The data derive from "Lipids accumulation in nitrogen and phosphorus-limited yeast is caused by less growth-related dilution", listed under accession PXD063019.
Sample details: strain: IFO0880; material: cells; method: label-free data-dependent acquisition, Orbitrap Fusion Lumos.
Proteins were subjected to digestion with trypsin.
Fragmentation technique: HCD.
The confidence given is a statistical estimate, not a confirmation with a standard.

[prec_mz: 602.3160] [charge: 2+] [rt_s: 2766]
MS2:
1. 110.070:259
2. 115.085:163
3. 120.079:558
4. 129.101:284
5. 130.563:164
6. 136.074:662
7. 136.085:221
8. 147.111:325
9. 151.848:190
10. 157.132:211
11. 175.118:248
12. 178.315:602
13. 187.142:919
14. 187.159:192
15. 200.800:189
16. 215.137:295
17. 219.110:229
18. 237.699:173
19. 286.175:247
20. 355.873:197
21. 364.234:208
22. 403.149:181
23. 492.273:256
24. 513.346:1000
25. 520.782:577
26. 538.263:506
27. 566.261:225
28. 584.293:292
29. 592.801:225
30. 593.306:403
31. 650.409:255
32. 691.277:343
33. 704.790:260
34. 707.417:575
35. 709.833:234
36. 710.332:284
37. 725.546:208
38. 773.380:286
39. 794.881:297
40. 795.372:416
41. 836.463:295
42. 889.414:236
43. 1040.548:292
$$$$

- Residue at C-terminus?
  Lysine (K)

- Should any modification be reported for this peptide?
  No.

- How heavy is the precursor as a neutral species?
  Evaluating 2 × (m/z − 1.00728) gives 1202.617 Da.

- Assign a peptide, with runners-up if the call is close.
  YGFEGHPLRK
Estimated confidence: 0.99

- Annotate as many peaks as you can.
  110.07 is immonium H, 120.08 is immonium F, 129.10 is y1-H2O+, 136.07 is immonium Y, 147.11 is y1+, 492.27 is y8++, 513.35 is y4+, 520.78 is y9++, 593.31 is precursor-H2O++, 650.41 is y5+, 691.28 is b6+, 707.42 is y6+, 836.46 is y7+, 1040.55 is y9+

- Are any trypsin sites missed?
  1 in total, after R9.